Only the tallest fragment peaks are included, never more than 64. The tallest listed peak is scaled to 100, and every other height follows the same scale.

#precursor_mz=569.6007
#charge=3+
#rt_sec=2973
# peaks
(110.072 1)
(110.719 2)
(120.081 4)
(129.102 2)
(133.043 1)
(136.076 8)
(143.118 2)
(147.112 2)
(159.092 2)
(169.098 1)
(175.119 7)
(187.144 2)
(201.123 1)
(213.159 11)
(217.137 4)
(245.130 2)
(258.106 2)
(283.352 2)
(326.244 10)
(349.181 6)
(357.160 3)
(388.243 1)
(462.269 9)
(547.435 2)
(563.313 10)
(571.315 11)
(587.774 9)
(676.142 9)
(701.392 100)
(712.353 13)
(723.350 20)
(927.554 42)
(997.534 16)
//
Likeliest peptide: MIFEGATAYC[+57.0215]TLSSR (prob. 90%)
Modifications: carbamidomethylation on C10
Molecular formula: C73H115N19O24S2
Matched intensity: 23%
Cleavages seen: 6 of 14
Precursor neutral mass: 1705.780 Da
Assigned peaks: 175.12 [y1]; 349.18 [y3]; 462.27 [y4]; 563.31 [y5]; 723.35 [y6]; 245.13 [b2]; 217.14 [a2]; 258.11 [int. EGA]; 120.08 [F immonium]; 133.04 [C(cam) immonium]; 136.08 [Y immonium]

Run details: Sampled organism(s): Chlamydomonas reinhardtii. Recorded for this sample: material: cells, membrane-enriched pellet; treatment: UV-B; time: 16 h; medium: High Salt Medium. The peptides result from digestion with trypsin. Instrument | Q Exactive HF.